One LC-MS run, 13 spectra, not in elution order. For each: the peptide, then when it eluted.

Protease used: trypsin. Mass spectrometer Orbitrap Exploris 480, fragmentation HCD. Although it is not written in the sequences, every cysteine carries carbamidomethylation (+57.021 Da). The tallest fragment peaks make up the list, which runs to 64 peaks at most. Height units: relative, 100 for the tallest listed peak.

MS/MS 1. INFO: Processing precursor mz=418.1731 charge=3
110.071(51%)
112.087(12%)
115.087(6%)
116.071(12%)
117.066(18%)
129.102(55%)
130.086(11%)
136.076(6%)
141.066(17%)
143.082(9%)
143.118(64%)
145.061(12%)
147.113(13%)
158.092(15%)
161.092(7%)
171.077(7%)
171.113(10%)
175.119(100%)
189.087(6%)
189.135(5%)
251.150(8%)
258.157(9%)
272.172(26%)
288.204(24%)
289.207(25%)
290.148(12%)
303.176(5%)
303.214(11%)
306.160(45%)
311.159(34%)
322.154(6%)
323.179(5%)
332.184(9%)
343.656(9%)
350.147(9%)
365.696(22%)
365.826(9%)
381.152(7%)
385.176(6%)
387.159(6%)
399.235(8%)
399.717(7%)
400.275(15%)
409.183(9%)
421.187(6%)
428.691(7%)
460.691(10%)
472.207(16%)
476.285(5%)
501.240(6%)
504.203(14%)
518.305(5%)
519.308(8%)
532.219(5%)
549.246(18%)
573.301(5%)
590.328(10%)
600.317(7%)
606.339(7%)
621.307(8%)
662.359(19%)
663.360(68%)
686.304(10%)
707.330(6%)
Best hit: GSTSSM(+15.99)HQDMR 0.99
Annotated peaks: 110.071 immonium H, 112.087 immonium R-NH3, 117.066 a2, 145.061 b2, 158.092 y1-NH3, 175.119 y1, 306.160 y2, 343.656 y5++, 381.152 internal HQD, 421.187 y3, 428.691 y7-CH4SO++, 460.691 y7++, 472.207 y8-CH4SO++, 504.203 y8++, 532.219 y4-NH3, 549.246 y4, 686.304 y5
RT (min): 26.1

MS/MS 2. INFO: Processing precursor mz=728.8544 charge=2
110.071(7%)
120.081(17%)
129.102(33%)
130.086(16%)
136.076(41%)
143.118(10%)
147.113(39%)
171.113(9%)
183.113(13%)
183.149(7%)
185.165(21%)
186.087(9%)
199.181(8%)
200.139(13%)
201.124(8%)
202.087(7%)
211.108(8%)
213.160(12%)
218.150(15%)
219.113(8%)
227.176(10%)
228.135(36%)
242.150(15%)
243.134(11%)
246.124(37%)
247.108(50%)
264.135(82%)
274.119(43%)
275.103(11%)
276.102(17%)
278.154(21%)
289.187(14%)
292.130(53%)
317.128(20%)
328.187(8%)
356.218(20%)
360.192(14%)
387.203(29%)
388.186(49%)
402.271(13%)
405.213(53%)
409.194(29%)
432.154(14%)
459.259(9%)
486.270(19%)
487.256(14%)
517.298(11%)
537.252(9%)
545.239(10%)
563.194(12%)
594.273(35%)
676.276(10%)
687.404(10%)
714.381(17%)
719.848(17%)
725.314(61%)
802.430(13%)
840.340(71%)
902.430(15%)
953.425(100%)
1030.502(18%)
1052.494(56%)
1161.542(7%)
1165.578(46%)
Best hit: QYLVLDMGQMMK 0.99
Annotated peaks: 129.102 y1-H2O, 130.086 y1-NH3, 136.076 immonium Y, 147.113 y1, 185.165 internal LV-CO, 186.087 internal GQ, 213.160 internal LV, 264.135 a2, 274.119 b2-H2O, 275.103 b2-NH3, 278.154 y2, 292.130 b2, 317.128 internal MGQ, 328.187 internal VLD, 387.203 b3-H2O, 388.186 b3-NH3, 405.213 b3, 409.194 y3, 432.154 internal DMGQ, 486.270 b4-H2O, 487.256 b4-NH3, 537.252 y4, 594.273 y5, 714.381 b6-H2O, 719.848 prec-H2O++, 725.314 y6, 840.340 y7, 953.425 y8, 1030.502 b9-H2O, 1052.494 y9, 1161.542 b10-H2O, 1165.578 y10
RT (min): 68.5

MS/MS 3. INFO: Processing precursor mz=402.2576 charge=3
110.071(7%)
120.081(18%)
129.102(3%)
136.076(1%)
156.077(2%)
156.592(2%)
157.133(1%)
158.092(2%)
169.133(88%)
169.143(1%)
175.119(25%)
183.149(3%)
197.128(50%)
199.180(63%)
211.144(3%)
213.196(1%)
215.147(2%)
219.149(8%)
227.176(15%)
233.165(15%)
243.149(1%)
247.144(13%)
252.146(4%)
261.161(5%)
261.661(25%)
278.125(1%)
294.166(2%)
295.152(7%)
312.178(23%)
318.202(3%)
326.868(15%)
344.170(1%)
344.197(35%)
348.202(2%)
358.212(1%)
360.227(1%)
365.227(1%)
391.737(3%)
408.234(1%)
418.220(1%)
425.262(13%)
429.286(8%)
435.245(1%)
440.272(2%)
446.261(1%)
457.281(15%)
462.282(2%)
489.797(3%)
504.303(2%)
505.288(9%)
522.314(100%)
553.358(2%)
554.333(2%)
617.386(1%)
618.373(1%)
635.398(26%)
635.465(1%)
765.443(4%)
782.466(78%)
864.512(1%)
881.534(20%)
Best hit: LLPVFLPLHR 0.99
Annotated peaks: 110.071 immonium H, 120.081 immonium F, 156.592 y2++, 158.092 y1-NH3, 169.133 internal PV-CO, 175.119 y1, 183.149 internal LP-CO, 197.128 internal PV, 199.180 a2, 211.144 internal LP, 219.149 internal VF-CO, 227.176 b2, 233.165 internal FL-CO, 247.144 internal VF, 261.161 internal FL, 261.661 y4++, 294.166 y2-H2O, 295.152 y2-NH3, 312.178 y2, 318.202 y5++, 326.868 y8+++, 344.197 internal PVF, 348.202 internal PLH, 358.212 internal FLP, 360.227 internal VFL, 391.737 y6++, 408.234 y3-NH3, 425.262 y3, 457.281 internal LPVF, 489.797 y8++, 504.303 y4-H2O, 505.288 y4-NH3, 522.314 y4, 554.333 internal PVFLP, 618.373 y5-NH3, 635.398 y5, 765.443 y6-NH3, 782.466 y6, 864.512 y7-NH3, 881.534 y7
RT (min): 68.9

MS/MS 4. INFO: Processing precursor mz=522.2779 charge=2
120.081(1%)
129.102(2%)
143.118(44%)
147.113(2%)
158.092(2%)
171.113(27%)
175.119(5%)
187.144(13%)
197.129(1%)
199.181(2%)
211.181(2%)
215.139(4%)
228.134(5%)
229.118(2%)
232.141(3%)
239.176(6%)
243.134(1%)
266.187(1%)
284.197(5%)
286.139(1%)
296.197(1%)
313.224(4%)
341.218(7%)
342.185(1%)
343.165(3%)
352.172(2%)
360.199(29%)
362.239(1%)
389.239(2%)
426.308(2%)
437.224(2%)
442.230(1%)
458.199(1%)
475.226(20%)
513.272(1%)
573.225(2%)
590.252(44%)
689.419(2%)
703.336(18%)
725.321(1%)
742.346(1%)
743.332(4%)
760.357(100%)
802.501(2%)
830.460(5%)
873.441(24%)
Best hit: GLLGIDDQGR 0.99
Annotated peaks: 143.118 a2, 158.092 y1-NH3, 171.113 b2, 175.119 y1, 229.118 internal ID, 232.141 y2, 266.187 b3-H2O, 284.197 b3, 286.139 internal GID, 313.224 a4, 341.218 b4, 342.185 y3-H2O, 343.165 y6-H2O++, 352.172 y6++, 360.199 y3, 437.224 y8++, 458.199 y4-NH3, 475.226 y4, 513.272 prec-H2O++, 573.225 y5-NH3, 590.252 y5, 703.336 y6, 742.346 y7-H2O, 743.332 y7-NH3, 760.357 y7, 873.441 y8
RT (min): 55.0

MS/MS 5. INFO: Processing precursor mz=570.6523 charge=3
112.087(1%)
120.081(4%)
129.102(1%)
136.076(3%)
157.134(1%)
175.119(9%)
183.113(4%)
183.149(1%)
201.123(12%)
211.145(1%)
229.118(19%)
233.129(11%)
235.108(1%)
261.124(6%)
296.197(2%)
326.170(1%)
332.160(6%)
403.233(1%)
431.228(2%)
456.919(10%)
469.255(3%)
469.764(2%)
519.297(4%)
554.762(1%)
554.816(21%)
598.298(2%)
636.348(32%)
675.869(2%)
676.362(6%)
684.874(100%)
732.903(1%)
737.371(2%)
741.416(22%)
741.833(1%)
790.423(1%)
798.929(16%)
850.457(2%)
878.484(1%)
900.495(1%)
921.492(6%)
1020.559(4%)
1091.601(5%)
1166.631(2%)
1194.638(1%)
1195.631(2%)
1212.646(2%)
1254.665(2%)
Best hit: LDLPYAVALREFFR 0.99
Annotated peaks: 112.087 immonium R-NH3, 120.081 immonium F, 136.076 immonium Y, 175.119 y1, 183.149 internal LP-CO, 201.123 a2, 211.145 internal LP, 229.118 b2, 233.129 internal PY-CO, 235.108 internal YA, 261.124 internal PY, 326.170 internal DLP, 332.160 internal PYA, 431.228 internal PYAV, 456.919 y11+++, 469.255 y3, 469.764 y7++, 519.297 y8++, 554.816 y9++, 598.298 y4, 636.348 y10++, 675.869 y11-H2O++, 676.362 y11-NH3++, 684.874 y11++, 732.903 y12-NH3++, 737.371 y5-NH3, 741.416 y12++, 790.423 y13-NH3++, 798.929 y13++, 850.457 y6-NH3, 921.492 y7-NH3, 1020.559 y8-NH3, 1091.601 y9-NH3, 1254.665 y10-NH3
RT (min): 75.0

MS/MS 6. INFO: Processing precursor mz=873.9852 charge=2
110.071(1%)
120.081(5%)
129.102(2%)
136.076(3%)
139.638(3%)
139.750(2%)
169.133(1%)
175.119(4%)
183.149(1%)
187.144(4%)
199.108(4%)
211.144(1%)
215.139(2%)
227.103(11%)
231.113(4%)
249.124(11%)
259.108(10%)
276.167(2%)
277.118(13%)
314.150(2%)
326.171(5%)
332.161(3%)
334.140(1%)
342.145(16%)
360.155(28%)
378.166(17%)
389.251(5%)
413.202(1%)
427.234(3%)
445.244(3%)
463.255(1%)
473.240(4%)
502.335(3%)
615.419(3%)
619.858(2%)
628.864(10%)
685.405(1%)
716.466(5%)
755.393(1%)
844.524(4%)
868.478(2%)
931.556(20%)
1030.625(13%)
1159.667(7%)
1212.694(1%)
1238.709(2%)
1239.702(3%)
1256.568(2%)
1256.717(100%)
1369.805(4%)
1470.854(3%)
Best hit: EFTLPEVSQTLILTR 0.99
Annotated peaks: 120.081 immonium F, 175.119 y1, 183.149 internal LP-CO, 187.144 internal TL-CO, 199.108 internal PE-CO, 211.144 internal LP, 215.139 internal TL, 227.103 internal PE, 249.124 a2, 259.108 b2-H2O, 276.167 y2, 277.118 b2, 326.171 internal PEV, 360.155 b3-H2O, 378.166 b3, 389.251 y3, 413.202 internal PEVS, 473.240 b4-H2O, 502.335 y4, 615.419 y5, 619.858 y11-H2O++, 628.864 y11++, 685.405 y12++, 716.466 y6, 844.524 y7, 931.556 y8, 1030.625 y9, 1159.667 y10, 1238.709 y11-H2O, 1239.702 y11-NH3, 1256.717 y11, 1369.805 y12, 1470.854 y13
RT (min): 72.8

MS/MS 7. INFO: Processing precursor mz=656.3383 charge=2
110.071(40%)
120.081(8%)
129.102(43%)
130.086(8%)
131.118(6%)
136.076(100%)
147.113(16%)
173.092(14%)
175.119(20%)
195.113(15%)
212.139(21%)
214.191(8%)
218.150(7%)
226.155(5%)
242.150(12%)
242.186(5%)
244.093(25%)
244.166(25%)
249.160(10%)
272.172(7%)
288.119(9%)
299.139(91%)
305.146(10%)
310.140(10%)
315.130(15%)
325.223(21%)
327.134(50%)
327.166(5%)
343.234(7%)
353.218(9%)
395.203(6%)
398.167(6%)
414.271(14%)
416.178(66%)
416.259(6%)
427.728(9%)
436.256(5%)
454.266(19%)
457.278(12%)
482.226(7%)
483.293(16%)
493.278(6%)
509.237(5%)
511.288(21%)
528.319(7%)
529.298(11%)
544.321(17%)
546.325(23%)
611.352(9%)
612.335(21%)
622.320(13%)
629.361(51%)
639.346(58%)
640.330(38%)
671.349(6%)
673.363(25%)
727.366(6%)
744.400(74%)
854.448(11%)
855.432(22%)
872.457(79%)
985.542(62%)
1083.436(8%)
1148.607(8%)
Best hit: YYIQAEQQLR 0.99
Annotated peaks: 136.076 immonium Y, 175.119 y1, 242.150 internal IQ, 299.139 a2, 327.134 b2, 416.259 y3, 427.728 y7-H2O++, 493.278 y8++, 544.321 y4, 673.363 y5, 727.366 y6-NH3, 744.400 y6, 854.448 y7-H2O, 855.432 y7-NH3, 872.457 y7, 985.542 y8, 1148.607 y9
RT (min): 51.3

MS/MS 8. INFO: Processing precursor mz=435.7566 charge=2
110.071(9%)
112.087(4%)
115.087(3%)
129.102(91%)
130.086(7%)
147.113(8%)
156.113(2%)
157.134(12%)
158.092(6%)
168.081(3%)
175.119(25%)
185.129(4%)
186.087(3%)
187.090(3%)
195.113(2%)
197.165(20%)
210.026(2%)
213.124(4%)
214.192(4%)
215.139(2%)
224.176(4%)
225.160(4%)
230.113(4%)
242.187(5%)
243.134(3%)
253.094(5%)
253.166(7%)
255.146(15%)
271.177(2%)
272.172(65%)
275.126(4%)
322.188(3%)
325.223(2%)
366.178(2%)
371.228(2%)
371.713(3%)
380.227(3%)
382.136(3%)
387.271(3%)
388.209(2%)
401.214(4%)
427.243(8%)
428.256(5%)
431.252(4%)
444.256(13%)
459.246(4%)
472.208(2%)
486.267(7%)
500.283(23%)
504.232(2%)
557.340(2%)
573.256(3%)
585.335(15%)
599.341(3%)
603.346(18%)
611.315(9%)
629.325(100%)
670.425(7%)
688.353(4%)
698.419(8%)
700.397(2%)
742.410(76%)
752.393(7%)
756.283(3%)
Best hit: KIEVEPR 0.99
Annotated peaks: 112.087 immonium R-NH3, 158.092 y1-NH3, 175.119 y1, 214.192 a2, 215.139 internal IE-CO, 224.176 b2-H2O, 225.160 b2-NH3, 242.187 b2, 243.134 internal IE, 255.146 y2-NH3, 272.172 y2, 371.228 b3, 401.214 y3, 427.243 prec-NH3++, 500.283 y4, 599.341 b5, 611.315 y5-H2O, 629.325 y5, 742.410 y6
RT (min): 35.6

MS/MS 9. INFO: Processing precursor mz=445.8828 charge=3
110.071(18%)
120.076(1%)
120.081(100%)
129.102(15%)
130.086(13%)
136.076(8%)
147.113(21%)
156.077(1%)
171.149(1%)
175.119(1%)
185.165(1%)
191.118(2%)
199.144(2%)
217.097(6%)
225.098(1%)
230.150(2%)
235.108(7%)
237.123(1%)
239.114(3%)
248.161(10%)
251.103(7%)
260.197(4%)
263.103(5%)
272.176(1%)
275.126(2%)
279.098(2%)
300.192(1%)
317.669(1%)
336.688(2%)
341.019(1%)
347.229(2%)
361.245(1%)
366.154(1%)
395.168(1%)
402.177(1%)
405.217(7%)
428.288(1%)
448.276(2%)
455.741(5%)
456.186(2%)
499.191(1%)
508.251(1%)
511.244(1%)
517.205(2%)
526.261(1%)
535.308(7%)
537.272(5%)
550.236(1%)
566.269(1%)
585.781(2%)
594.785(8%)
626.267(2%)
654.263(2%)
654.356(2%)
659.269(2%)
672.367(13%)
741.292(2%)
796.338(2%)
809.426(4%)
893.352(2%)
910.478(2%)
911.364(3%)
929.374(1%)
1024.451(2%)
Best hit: FDYTHHSSTIK 0.99
Annotated peaks: 110.071 immonium H, 120.081 immonium F, 129.102 y1-H2O, 130.086 y1-NH3, 136.076 immonium Y, 147.113 y1, 225.098 internal HS, 235.108 a2, 239.114 internal TH, 251.103 internal DY-CO, 260.197 y2, 263.103 b2, 275.126 internal HH, 279.098 internal DY, 336.688 y6++, 361.245 y3, 402.177 internal YTH, 405.217 y7++, 448.276 y4, 455.741 y8++, 517.205 internal DYTH, 535.308 y5, 537.272 y9++, 585.781 y10-H2O++, 594.785 y10++, 654.356 y6-H2O, 672.367 y6, 809.426 y7, 910.478 y8
RT (min): 38.2

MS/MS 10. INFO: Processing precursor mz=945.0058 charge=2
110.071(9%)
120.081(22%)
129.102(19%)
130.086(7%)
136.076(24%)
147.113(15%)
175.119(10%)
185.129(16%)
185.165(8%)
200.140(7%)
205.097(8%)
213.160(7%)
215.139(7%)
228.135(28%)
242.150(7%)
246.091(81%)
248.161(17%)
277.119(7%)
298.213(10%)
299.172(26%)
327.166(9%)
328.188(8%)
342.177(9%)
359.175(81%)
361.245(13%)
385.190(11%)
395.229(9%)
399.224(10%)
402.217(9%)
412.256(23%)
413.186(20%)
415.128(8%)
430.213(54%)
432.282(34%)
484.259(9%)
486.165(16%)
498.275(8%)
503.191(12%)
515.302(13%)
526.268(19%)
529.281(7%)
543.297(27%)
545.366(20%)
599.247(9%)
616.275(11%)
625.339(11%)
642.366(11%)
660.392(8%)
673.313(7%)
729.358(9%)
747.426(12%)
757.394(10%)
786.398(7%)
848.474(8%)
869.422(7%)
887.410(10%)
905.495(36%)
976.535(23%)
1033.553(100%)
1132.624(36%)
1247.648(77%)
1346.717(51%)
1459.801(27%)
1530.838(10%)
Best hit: MNLALVDVGAGTSDIALTK 0.99
Annotated peaks: 129.102 y1-H2O, 130.086 y1-NH3, 147.113 y1, 185.129 internal LA, 185.165 internal LV-CO, 200.140 internal NL-CO, 213.160 internal LV, 215.139 internal LT, 228.135 internal NL, 246.091 b2, 248.161 y2, 298.213 internal LAL, 299.172 internal NLA, 328.188 internal LVD, 359.175 b3, 361.245 y3, 399.224 internal ALVD, 402.217 a4, 412.256 internal NLAL, 413.186 b4-NH3, 430.213 b4, 432.282 y4, 515.302 a5, 526.268 b5-NH3, 543.297 b5, 545.366 y5, 625.339 b6-NH3, 642.366 b6, 660.392 y6, 747.426 y7, 757.394 b7, 848.474 y8, 905.495 y9, 976.535 y10, 1033.553 y11, 1132.624 y12, 1247.648 y13, 1346.717 y14, 1459.801 y15, 1530.838 y16
RT (min): 69.0

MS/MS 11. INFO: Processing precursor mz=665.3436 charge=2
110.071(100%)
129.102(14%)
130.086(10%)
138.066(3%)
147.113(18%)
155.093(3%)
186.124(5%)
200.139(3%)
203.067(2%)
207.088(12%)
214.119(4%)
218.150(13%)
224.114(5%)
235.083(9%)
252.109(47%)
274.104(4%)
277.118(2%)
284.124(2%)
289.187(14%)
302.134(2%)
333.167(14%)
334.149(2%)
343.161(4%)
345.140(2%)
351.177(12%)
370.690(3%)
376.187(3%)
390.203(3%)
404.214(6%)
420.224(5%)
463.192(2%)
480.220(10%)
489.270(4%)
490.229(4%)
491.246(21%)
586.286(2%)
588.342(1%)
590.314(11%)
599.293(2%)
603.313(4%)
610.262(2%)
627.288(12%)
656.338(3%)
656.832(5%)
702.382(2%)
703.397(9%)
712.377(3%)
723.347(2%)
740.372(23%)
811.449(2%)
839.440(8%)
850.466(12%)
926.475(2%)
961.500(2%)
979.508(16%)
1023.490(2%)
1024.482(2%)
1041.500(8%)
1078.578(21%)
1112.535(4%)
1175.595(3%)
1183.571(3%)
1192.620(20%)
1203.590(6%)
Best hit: HNVEFLVSDAAK 0.99
Annotated peaks: 110.071 immonium H, 129.102 y1-H2O, 130.086 y1-NH3, 147.113 y1, 186.124 internal NV-CO, 200.139 y2-H2O, 203.067 internal SD, 214.119 internal NV, 218.150 y2, 224.114 a2, 235.083 b2-NH3, 252.109 b2, 274.104 internal SDA, 277.118 internal EF, 284.124 internal VSD-H2O, 289.187 y3, 302.134 internal VSD, 333.167 b3-H2O, 334.149 b3-NH3, 343.161 internal NVE, 345.140 internal SDAA, 351.177 b3, 370.690 b6++, 376.187 internal VEF, 390.203 internal EFL, 404.214 y4, 420.224 b7++, 463.192 b4-NH3, 480.220 b4, 489.270 internal VEFL, 490.229 internal NVEF, 491.246 y5, 590.314 y6, 599.293 a5, 610.262 b5-NH3, 627.288 b5, 656.338 prec-H2O++, 656.832 prec-NH3++, 703.397 y7, 712.377 a6, 723.347 b6-NH3, 740.372 b6, 811.449 a7, 839.440 b7, 850.466 y8, 926.475 b8, 961.500 y9-H2O, 979.508 y9, 1023.490 b9-H2O, 1024.482 b9-NH3, 1041.500 b9, 1078.578 y10, 1112.535 b10, 1175.595 y11-NH3, 1183.571 b11, 1192.620 y11
RT (min): 52.0

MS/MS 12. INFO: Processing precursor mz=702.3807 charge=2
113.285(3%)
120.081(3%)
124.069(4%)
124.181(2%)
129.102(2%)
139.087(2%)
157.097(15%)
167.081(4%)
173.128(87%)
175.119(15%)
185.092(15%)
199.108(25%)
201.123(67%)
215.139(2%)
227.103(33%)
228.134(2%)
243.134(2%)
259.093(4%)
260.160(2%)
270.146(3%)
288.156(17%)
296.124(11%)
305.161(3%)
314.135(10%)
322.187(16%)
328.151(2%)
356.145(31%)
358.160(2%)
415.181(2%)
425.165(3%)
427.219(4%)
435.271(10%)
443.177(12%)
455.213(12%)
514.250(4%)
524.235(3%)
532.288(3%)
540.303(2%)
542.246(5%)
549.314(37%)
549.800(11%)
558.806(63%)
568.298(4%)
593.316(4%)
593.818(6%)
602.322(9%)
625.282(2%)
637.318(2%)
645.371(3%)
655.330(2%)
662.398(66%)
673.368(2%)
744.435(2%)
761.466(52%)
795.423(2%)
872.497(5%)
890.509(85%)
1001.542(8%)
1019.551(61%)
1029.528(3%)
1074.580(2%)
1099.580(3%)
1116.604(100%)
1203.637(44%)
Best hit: SLSPEEVLNIFR 0.99
Annotated peaks: 120.081 immonium F, 157.097 internal SP-CO, 167.081 internal SP-H2O, 173.128 a2, 175.119 y1, 185.092 internal SP, 199.108 internal PE-CO, 201.123 b2, 227.103 internal PE, 228.134 internal LN, 259.093 internal EE, 260.160 a3, 270.146 b3-H2O, 288.156 b3, 296.124 internal SPE-H2O, 305.161 y2-NH3, 314.135 internal SPE, 322.187 y2, 356.145 internal PEE, 358.160 internal EEV, 427.219 internal LSPE, 435.271 y3, 443.177 internal SPEE, 455.213 internal PEEV, 514.250 b5, 532.288 y4-NH3, 549.314 y4, 549.800 y9-H2O++, 558.806 y9++, 568.298 internal PEEVL, 593.316 y10-H2O++, 593.818 y10-H2O++ isotope, 602.322 y10++, 625.282 b6-H2O, 645.371 y5-NH3, 662.398 y5, 744.435 y6-NH3, 761.466 y6, 872.497 y7-H2O, 890.509 y7, 1001.542 y8-H2O, 1019.551 y8, 1099.580 y9-NH3, 1116.604 y9, 1203.637 y10
RT (min): 74.0

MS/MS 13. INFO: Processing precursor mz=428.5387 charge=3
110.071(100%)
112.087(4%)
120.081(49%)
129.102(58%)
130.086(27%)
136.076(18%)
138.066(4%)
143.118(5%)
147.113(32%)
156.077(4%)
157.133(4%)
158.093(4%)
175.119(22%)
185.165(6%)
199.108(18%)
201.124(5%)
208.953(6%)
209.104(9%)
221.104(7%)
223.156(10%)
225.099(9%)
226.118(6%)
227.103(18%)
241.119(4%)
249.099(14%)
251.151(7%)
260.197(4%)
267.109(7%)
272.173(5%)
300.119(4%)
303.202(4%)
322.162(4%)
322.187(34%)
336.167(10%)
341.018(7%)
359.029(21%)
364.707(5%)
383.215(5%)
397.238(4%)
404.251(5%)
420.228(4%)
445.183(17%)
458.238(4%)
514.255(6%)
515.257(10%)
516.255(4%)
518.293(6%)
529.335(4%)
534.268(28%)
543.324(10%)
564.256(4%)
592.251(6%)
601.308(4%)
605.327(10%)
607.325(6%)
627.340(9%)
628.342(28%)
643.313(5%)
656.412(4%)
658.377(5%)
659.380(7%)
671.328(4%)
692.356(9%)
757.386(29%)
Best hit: HSYGFSSNTGVK 0.99
Annotated peaks: 110.071 immonium H, 120.081 immonium F, 129.102 y1-H2O, 130.086 y1-NH3, 136.076 immonium Y, 147.113 y1, 225.099 b2, 303.202 y3, 404.251 y4, 445.183 b4, 518.293 y5, 564.256 a5, 592.251 b5, 605.327 y6, 692.356 y7
RT (min): 40.6